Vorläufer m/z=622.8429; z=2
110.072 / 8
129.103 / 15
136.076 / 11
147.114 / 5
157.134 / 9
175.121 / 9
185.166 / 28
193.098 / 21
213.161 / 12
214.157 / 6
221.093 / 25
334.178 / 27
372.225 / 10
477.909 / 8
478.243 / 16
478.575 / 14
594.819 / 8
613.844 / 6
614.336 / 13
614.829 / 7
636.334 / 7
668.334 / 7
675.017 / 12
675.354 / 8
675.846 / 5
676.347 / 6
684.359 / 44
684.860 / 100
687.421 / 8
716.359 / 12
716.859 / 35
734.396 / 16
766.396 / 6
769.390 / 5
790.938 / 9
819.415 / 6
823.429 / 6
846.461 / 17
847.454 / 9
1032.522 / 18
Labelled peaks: {"129.103": "y1-H2O", "614.336": "precursor-NH3^2", "136.076": "imm Y", "372.225": "y4", "110.072": "imm H", "613.844": "precursor-H2O^2", "214.157": "a2", "819.415": "y7", "147.114": "y1"}
Candidate sequences:
1) QILAHFYPGAK - probable, 90%
Explained intensity: 13%
Source protein: Stage II sporulation protein D (DEACI_0349, A0A8S0WDZ9)
Location: 295-305
Taxon: Acididesulfobacillus acetoxydans
Precursor neutral mass: 1243.671 Da

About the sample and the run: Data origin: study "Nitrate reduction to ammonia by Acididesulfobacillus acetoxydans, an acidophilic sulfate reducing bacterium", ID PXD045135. Biological source: Acididesulfobacillus acetoxydans. Proteins were subjected to digestion with trypsin. Instrument = Orbitrap Exploris 480; fragmentation = HCD.